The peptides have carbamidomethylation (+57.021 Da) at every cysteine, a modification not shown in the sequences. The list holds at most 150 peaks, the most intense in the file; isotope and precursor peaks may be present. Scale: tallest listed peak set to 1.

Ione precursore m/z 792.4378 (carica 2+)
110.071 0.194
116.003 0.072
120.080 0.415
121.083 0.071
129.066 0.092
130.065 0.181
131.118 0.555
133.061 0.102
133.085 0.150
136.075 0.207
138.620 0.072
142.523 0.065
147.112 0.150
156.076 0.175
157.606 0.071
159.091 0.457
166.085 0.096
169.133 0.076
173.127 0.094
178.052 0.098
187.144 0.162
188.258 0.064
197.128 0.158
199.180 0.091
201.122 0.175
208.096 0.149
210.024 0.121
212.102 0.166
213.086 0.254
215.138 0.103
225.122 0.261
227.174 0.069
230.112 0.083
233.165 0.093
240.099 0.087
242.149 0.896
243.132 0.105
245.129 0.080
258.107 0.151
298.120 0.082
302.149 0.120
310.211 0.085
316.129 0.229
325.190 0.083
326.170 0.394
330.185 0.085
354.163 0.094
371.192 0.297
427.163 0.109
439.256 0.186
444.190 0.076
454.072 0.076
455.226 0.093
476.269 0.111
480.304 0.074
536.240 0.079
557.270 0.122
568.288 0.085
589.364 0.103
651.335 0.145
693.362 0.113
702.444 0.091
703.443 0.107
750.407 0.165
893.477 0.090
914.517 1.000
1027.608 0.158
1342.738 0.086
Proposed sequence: LQEWLPDLLETVK (confidence 0.99)
Formula: C74H118N16O22
Theoretical neutral mass: 1582.8607 Da
Bonds covered: 8 of 12
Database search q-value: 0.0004
Protein's organism: Mus musculus
Neutral mass: 1582.861 Da
Peaks accounted for: 147.11 is y1; 476.27 is y4; 589.36 is y5; 702.44 is y6; 914.52 is y8; 1027.61 is y9; 1342.74 is y11; 242.15 is b2; 371.19 is b3; 557.27 is b4; 225.12 is b2-NH3; 354.16 is b3-NH3; 326.17 is int LPD; 439.26 is int LPDL; 444.19 is int QEW; 159.09 is Imm-W

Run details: Organism: Mus musculus. Sample conditions: strain: C57BL/6J; material: testis; time: 8 weeks of age; extract: calmodulin immunoprecipitation eluate. The proteins underwent trypsin digestion. Acquisition instrument: Q Exactive HF. Charge deconvolution was applied to those fragments whose charge was readable.